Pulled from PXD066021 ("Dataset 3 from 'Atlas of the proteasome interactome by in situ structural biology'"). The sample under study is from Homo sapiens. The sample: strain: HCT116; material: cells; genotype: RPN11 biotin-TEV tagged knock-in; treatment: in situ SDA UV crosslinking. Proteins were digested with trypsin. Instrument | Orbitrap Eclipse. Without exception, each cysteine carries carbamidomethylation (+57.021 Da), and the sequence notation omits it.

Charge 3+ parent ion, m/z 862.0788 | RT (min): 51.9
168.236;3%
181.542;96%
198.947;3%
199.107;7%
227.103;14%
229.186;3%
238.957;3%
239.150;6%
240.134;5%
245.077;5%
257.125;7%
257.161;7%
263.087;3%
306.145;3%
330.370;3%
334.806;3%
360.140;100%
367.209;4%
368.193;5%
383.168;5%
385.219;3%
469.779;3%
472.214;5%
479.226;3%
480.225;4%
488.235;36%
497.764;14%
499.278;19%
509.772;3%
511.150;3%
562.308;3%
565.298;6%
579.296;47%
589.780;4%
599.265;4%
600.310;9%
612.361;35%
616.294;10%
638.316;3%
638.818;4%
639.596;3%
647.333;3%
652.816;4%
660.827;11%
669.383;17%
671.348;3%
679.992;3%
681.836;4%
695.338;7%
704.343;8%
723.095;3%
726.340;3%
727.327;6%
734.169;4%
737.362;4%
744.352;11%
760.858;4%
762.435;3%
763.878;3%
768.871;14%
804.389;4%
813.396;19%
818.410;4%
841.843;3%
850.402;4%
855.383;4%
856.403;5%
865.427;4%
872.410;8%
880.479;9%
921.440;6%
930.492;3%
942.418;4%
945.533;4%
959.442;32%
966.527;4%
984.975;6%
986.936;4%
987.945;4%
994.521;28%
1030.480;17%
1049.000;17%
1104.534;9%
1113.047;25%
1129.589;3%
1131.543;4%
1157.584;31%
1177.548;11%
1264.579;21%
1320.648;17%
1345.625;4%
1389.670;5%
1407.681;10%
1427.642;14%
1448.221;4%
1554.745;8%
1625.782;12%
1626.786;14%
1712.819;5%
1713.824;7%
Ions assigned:
263.087  y2 +ED
360.140  y3 +P
488.235  y4 +K
616.294  y5 +Q
744.352  y6 +Q
872.410  y7 +Q
959.442  y8 +S
480.225  y8^2
1030.480  y9 +A
1177.548  y10 +F
1264.579  y11 +S
1427.642  y12 +Y
986.936  y17^2
499.278  b4
612.361  b5 +L
669.383  b6 +G
880.479  b8 +PN
994.521  b9 +N
497.764  b9^2
1157.584  b10 +Y
579.296  b10^2
1320.648  b11 +Y
660.827  b11^2
1407.681  b12 +S
704.343  b12^2
1554.745  b13 +F
1625.782  b14 +A
813.396  b14^2
1712.819  b15 +S
984.975  b17^2 +QQ
1049.000  b18^2 +Q
1113.047  b19^2 +K
245.077  y2-18
599.265  y5-17
726.340  y6-18
727.327  y6-17
855.383  y7-17
942.418  y8-17
1389.670  b12-18
695.338  b12-18^2
768.871  b13-18^2
804.389  b14-18^2
1104.534  b19-17^2
966.527  a9
1129.589  a10
856.403  parent-17^3
199.107  PE-28 internal
227.103  PE internal
257.125  QQ internal
257.161  QK internal
306.145  SFA internal
383.168  GPNN internal
385.219  QQK internal
472.214  SQQQ internal
1626.786  b14 iso1
1713.824  b15 iso1
Interpretation: RGWVLGPNNYYSFASQQQKPED (confidence 99%)
Formula: C116H166N32O36
Calculated monoisotopic mass: 2583.2142 Da
Bonds covered: 16 of 21
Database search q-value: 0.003
Protein match: 26S proteasome non-ATPase regulatory subunit 8 (PSMD8, P48556)
Protein's organism: Homo sapiens
Neutral mass: 2583.215 Da
Termini: one end was not made by the enzyme
Stretches of unproven order: R1-V4, P7-N8, E21-D22